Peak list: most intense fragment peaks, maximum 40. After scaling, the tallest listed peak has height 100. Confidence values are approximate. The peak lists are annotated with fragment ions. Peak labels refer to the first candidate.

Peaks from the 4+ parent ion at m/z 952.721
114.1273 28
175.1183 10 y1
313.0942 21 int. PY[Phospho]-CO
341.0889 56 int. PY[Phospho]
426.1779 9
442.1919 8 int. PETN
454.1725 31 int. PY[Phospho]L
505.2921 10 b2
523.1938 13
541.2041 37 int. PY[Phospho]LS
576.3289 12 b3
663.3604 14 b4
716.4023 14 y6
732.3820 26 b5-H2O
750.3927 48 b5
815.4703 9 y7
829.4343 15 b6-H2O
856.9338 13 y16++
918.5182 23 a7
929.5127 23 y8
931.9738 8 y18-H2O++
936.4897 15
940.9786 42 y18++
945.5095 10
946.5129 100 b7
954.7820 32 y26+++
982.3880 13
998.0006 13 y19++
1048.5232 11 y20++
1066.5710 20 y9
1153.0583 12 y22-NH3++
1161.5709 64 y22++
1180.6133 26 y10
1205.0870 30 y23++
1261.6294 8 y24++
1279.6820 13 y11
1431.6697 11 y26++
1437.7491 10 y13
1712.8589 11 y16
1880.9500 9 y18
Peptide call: [TMTpro]-AEASSPVPY[Phospho]LSPETNPASSTSAVNHNVNLTNVR, fairly confident
Modified residues: a TMTpro tag on the N-terminus and phosphorylation on Y9
Matched intensity: 90%
Cleavages seen: 20 of 32

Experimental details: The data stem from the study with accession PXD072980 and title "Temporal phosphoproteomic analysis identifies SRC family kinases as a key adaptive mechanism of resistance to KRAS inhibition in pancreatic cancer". The sample analysed here came from Homo sapiens. Conditions of this sample: strain: Panc 04.03; material: pancreatic cancer cells. Digestion was done with trypsin. MS2 spectra: HCD, acquired on Orbitrap Exploris 480.